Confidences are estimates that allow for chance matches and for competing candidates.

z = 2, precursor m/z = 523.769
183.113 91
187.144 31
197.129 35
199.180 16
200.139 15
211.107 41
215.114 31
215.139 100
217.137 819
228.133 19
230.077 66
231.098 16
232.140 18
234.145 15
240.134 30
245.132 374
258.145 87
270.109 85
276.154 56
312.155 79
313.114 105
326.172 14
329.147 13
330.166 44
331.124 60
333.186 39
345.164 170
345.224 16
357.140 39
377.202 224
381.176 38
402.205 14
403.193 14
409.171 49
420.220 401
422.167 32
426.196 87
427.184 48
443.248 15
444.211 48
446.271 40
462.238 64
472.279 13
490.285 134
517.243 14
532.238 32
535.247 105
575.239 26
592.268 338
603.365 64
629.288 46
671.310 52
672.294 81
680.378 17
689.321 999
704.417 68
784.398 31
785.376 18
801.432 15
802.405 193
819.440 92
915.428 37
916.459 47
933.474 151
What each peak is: y2-NH3+ = 215.11; a2+ = 217.14; y2+ = 232.14; b2+ = 245.13; internal PGD = 270.11; y3+ = 333.19; y7++ = 345.16; internal PGDS = 357.14; y4-H2O+ = 402.21; y4-NH3+ = 403.19; y4+ = 420.22; y5+ = 535.25; y6-NH3+ = 575.24; y6+ = 592.27; y7-H2O+ = 671.31; y7-NH3+ = 672.29; y7+ = 689.32; y8-H2O+ = 784.40; y8-NH3+ = 785.38; y8+ = 802.41; y9-H2O+ = 915.43
Proposed sequence: IMLPGDSTGR (prob. 99%)
Modified residues: none | Formula: C43H75N13O15S | Theoretical neutral mass: 1045.5226 Da | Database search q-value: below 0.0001 | Source protein: 40S ribosomal protein S3 (LMXM_15_0950, E9AQ94) | Residues: 187-196 | Protein's organism: Leishmania mexicana | Neutral mass: 1045.523 Da
Probable second peptide in the scan: INDTLLTEK, charge 2, m/z 523.79; its peaks: b2+ = 228.13; y2+ = 276.15; y3+ = 377.20; b4+ = 444.21; y4+ = 490.29; y6+ = 704.42; y7+ = 819.44

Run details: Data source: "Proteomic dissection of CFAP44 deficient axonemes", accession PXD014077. Source organism: Leishmania mexicana MHOM/GT/2001/U1103. Recorded for this sample: strain: MHOM/GT/2001/U1103 Cas9 T7; material: flagellar skeletons (axonemes) of promastigotes; genotype: parental (Cas9 T7); extract: detergent- and salt-insoluble flagellar skeleton fraction. enzyme=trypsin. Precursors were fragmented using HCD; instrument: Q Exactive.